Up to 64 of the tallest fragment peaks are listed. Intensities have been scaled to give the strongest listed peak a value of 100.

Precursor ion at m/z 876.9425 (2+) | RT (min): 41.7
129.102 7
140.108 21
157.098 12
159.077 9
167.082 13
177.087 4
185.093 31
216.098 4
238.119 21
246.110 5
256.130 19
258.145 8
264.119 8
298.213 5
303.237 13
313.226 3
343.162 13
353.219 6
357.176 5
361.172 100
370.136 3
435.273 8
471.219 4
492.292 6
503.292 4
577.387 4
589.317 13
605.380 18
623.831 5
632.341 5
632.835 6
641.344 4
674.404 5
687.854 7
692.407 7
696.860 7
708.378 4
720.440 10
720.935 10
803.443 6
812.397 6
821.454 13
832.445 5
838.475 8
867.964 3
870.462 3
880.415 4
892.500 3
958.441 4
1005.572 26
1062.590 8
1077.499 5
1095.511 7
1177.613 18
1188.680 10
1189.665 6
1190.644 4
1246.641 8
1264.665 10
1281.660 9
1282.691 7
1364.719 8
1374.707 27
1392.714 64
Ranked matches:
#1 IK[Propionyl]HGLSEK[Propionyl]GDSQPSAS [0.90]
Elemental formula: C74H121N21O28
Error: +0.8 ppm
Matched intensity: 76%
From protein: OCIA domain-containing protein 2 (OCIAD2, Q56VL3)
Position in protein: 139-154
Species: Homo sapiens
Order taken from the database: I1-K2, A15-S16
Annotation: 177.09: y(2), 264.12: y(3), 361.17: y(4), 298.21: b(2), 435.27: b(3), 492.29: b(4), 605.38: b(5), 692.41: b(6), 821.45: b(7), 1005.57: b(8), 503.29: b(8)^2, 1062.59: b(9), 1177.61: b(10), 589.32: b(10)^2, 1264.67: b(11), 632.84: b(11)^2, 1392.71: b(12), 696.86: b(12)^2, 159.08: y(2)-H2O, 246.11: y(3)-H2O, 343.16: y(4)-H2O, 471.22: y(5)-H2O, 674.40: b(6)-H2O, 803.44: b(7)-H2O, 1246.64: b(11)-H2O, 623.83: b(11)-H2O^2, 1374.71: b(12)-H2O, 687.85: b(12)-H2O^2, 577.39: a(5), 1364.72: a(12), 157.10: int(PS-CO), 167.08: int(PS-H2O), 185.09: int(PS), 216.10: int(SQ), 238.12: int(PSA-H2O), 256.13: int(PSA), 258.15: int(GLS), 357.18: int(K[Propionyl]GD)

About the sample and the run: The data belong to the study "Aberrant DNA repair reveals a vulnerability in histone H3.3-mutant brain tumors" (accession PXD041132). This one is from Homo sapiens. The sample: strain: U2OS; material: cells (histone gel bands from total extract). Peptides were generated by digestion with trypsin. MS instrument: Q Exactive HF | fragmentation: HCD.